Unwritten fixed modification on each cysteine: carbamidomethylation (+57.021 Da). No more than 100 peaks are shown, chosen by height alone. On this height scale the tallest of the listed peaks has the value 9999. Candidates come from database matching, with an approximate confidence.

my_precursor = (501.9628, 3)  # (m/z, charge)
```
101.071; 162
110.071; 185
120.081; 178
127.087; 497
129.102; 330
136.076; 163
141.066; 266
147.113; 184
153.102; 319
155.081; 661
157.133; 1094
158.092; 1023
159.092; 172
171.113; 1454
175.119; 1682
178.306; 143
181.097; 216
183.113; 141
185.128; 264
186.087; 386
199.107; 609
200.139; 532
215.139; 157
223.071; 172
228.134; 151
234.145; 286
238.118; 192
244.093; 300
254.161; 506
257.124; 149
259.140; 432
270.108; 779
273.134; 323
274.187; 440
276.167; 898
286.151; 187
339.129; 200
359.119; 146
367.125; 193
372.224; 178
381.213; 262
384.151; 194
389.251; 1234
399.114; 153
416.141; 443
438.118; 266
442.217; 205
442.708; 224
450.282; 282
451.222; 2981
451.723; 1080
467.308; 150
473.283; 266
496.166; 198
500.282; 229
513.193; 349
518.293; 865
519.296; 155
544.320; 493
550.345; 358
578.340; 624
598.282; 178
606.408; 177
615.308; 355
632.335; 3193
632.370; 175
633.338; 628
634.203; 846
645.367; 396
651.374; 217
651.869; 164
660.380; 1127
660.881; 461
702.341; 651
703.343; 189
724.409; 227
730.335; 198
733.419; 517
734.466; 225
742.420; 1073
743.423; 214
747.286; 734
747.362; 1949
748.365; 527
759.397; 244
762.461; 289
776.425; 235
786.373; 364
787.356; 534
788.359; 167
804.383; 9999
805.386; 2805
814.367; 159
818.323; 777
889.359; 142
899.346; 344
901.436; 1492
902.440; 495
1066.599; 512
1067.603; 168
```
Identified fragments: 175.12 (y1 +R); 473.28 (y4 +AVQ); 544.32 (y5 +A); 645.37 (y6 +T); 742.42 (y7 +P); 1066.60 (y10 +PVQ); 660.38 (y12(2+) +PR); 185.13 (b2 +AL); 762.46 (b7); 158.09 (y1-NH3); 286.15 (y2-NH3); 724.41 (y7-H2O); 651.37 (y12-H2O(2+)); 157.13 (a2); 734.47 (a7); 101.07 (Imm-Q); 660.88 (y12(2+) isotope); 743.42 (y7 isotope); 1067.60 (y10 isotope)
Possible peptides:
1. ALPRPVQPTAAVQR | firm
Chemical formula: C66H114N22O18
Mass error: -1.0 ppm
Bond coverage: 7 of 13
Measured neutral mass: 1502.867 Da
Specificity: one end was not made by the enzyme

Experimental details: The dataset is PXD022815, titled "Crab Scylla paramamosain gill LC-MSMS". Species of origin: Scylla paramamosain. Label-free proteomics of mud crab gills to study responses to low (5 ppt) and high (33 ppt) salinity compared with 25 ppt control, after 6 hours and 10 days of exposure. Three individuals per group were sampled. Proteins were subjected to digestion with trypsin. Mass spectrometer Orbitrap Fusion Lumos, fragmentation HCD.